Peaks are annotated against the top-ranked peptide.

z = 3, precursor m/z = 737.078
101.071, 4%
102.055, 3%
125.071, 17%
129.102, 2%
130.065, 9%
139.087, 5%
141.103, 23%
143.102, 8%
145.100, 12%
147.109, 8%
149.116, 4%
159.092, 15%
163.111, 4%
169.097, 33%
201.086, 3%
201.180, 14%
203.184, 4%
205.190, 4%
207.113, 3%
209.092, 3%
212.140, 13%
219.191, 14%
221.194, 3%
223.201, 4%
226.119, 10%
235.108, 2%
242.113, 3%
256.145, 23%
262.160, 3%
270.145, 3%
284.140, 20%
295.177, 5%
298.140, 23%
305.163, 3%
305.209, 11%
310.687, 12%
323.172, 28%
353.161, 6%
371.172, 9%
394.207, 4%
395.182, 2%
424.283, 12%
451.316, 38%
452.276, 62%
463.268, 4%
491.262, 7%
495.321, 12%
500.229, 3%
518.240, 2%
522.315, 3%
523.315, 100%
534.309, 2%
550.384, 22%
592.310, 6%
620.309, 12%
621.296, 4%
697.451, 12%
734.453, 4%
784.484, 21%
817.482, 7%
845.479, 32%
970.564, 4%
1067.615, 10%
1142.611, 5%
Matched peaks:
- y1 +K[+304.2054], 451.316
- y2 +V, 550.384
- y3 +F, 697.451
- y4 +S, 784.484
- y5 +W, 970.564
- y6 +P, 1067.615
- y6^2, 534.309
- b1 +[+304.2054]-F, 452.276
- b2 +A, 523.315
- b5 +PPQ, 845.479
- b8 +PAE, 1142.611
- a1, 424.283
- a2, 495.321
- a5, 817.482
- internal-AP-28, 141.103
- internal-AP, 169.097
- internal-AE, 201.086
- internal-SF-28, 207.113
- internal-PQ, 226.119
- internal-SF, 235.108
- internal-PW-28, 256.145
- internal-PW, 284.140
- internal-PAE, 298.140
- internal-PPQ, 323.172
- internal-PWS-18, 353.161
- internal-PWS, 371.172
- internal-APPQ, 394.207
- internal-PPQPA, 491.262
- internal-PWSF, 518.240
- imm Q, 101.071
- imm E, 102.055
- imm W, 159.092
- cleaved tag, 305.209
Match: [+304.2054]-FAPPQPAEPWSFVK[+304.2054] - very strong, 99%
Elemental formula: C93[13C]14H157N23[15N]2O25; Calculated mass: 2208.2193 Da; Share of listed intensity explained: 74%; Bonds covered: 9 of 13; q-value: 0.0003; Neutral mass: 2208.212 Da; Order not fixed by the main ion series: P3-Q5, P6-E8

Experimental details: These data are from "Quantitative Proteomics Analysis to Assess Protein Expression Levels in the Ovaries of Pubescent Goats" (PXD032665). The sample was obtained from Capra hircus. Protein cleavage by trypsin. The peptides were measured on Q Exactive HF.